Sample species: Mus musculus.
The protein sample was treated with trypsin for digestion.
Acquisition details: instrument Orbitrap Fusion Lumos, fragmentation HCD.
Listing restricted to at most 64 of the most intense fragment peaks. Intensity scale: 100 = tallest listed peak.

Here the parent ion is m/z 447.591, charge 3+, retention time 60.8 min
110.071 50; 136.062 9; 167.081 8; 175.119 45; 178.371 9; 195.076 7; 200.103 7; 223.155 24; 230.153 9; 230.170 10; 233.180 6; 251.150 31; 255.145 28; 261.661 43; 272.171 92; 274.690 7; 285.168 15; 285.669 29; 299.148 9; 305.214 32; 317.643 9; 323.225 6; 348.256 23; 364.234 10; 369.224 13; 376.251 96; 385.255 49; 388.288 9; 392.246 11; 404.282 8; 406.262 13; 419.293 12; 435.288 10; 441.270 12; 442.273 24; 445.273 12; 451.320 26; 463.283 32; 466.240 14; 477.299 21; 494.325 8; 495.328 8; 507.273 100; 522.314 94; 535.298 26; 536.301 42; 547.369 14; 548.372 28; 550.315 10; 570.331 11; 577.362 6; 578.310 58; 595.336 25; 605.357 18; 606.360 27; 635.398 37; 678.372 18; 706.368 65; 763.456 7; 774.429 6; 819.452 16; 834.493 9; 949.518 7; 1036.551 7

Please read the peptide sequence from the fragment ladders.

Precursor m/z 447.591, charge 3+, neutral mass 1339.751 Da.

The y ladder begins at 19.018 (water plus a proton) and is read from the C-terminus:
y1 175.119: +156.101 = R
y2 272.171: +97.052 = P
y3 385.255: +113.084 = L/I
y4 522.314: +137.059 = H
y5 635.398: +113.084 = L/I
y6 763.456: +128.058 = Q
y7 834.493: +71.037 = A
y8 949.518: +115.025 = D
Gap from the last y ion to MH+: 391.24 = S with the terminal +304.21

b ladder (N-terminus first), start = proton (1.007):
b1 392.246: +391.239 = S with the terminal +304.21
b2 507.273: +115.027 = D
b3 578.310: +71.037 = A
b4 706.368: +128.058 = Q
b5 819.452: +113.084 = L/I

(+304.21)-SDAQIHIPR is the matched peptide, and its calculated mass is 1339.753 Da. The mass differences alone cannot distinguish L from I.

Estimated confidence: 0.99
Fragment assignments: {"b2": 507.27, "y4": 522.31, "y2": 272.17, "b4": 706.37, "b3": 578.31, "imm H": 110.07, "y3": 385.26, "y1": 175.12, "y4^2": 261.66, "y5": 635.40, "whole tag": 305.21, "internal-IH": 251.15, "y2-NH3": 255.15, "b7^2": 535.30, "internal-IH-CO": 223.16, "a4": 678.37, "b5": 819.45, "b1": 392.25, "a3": 550.32, "internal-IHI": 364.23, "y7": 834.49, "y6": 763.46, "y8": 949.52, "internal-AQ": 200.10}